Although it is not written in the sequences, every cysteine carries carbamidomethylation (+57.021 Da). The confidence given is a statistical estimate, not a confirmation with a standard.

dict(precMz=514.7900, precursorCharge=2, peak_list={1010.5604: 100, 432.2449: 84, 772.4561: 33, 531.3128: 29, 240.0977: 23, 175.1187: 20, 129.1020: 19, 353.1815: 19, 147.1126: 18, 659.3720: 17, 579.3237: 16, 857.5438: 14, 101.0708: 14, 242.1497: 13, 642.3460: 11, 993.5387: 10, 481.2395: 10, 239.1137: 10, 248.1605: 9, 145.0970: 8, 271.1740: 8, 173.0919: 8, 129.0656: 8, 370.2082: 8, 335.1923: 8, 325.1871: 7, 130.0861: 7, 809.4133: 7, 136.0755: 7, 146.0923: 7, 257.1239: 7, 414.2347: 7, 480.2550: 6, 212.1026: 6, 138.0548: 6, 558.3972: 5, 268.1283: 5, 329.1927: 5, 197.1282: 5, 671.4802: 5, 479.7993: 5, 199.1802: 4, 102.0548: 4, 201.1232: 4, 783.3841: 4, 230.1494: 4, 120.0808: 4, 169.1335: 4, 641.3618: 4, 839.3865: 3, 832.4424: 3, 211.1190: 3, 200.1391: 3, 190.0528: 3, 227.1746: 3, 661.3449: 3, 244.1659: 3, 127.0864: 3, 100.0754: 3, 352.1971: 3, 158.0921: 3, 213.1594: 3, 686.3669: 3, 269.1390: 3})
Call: QQLQVPSTK
Match confidence: confident, 99%
Other contenders: none
Calculated monoisotopic mass: 1027.5662 Da
Precursor mass error: -0.7 ppm
Cleavages seen: 7 of 8
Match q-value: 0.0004
Observed mass: 1027.565 Da
Order not shown by the fragments: none
Fragment matches: a1 101.0708, y1-H2O 129.1020, y1-NH3 130.0861, y1 147.1126, int VP-CO 169.1335, int VP 197.1282, y2-H2O 230.1494, b2-H2O 239.1137, b2-NH3 240.0977, int QL 242.1497, y2 248.1605, b2 257.1239, int QVP 325.1871, y3 335.1923, b3-H2O 352.1971, b3-NH3 353.1815, b3 370.2082, y4-H2O 414.2347, y4 432.2449, b4-H2O 480.2550, b4-NH3 481.2395, y5 531.3128, b5-H2O 579.3237, y6-H2O 641.3618, y6-NH3 642.3460, y6 659.3720, y7 772.4561

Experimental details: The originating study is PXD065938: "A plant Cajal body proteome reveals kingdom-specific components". The sample was sourced from Nicotiana benthamiana. Experimental condition: material: leaf nuclear fractions and isolated Cajal bodies; extract: fluorescence-activated sorted nuclei and particles, crosslink reversed; method: label-free, Orbitrap Exploris 480, top20 HCD; pooled peak list. Digestion of the proteins employed trypsin. Charge deconvolution was applied to those fragments whose charge was readable.